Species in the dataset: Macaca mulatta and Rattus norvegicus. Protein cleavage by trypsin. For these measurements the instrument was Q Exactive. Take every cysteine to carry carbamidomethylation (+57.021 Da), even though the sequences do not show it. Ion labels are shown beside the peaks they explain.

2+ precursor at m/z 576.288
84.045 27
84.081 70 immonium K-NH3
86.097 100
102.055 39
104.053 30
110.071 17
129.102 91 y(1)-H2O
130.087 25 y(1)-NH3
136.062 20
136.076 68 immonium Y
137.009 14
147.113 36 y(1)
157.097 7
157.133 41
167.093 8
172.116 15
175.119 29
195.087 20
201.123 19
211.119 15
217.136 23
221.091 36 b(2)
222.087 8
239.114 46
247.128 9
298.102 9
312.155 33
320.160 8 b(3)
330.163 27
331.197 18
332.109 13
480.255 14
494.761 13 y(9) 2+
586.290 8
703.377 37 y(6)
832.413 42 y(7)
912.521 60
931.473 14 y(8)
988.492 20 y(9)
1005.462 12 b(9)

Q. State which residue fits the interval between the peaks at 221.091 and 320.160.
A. The gap is 99.069, which matches valine (V), residue mass 99.068.

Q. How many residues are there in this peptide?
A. Residue count: 10.

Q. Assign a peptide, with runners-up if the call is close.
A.
* YGVQ(deam)ADRVDK, probability 99%

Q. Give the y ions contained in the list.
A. y1, y6, y7, y8 and y9.

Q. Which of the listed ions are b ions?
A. b2, b3 and b9.

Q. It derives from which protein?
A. Src substrate cortactin (Cttn, Q66HL2, Rattus norvegicus), residues 162 to 171 (not unique: other genes encoding it, 2).

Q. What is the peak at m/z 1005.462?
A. The peak at m/z 1005.462 is b(9): the first 9 residues (YGVQADRVD), charge 1+.